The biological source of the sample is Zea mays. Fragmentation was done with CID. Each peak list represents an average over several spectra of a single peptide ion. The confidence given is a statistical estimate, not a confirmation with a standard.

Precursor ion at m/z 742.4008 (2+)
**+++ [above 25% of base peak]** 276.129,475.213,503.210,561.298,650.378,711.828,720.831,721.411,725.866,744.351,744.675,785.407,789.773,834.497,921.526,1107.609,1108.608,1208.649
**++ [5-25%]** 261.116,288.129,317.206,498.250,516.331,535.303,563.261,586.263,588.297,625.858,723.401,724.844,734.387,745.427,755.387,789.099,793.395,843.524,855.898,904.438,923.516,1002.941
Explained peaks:
y6 650.378
y7 +A 721.411
y8 +I 834.497
y9 +S 921.526
y10 +W 1107.609
y11 +T 1208.649
b2 +FQ 276.129
b4 +TW 563.261
internal QTWS 503.210
y10 13C 1108.608
First choice: FQTWSIAGYLVAK
Estimated confidence: 99%
Elemental formula: C72H106N16O18
Intensity explained: 34%
Order not shown by the fragments: F1-Q2, G8-K13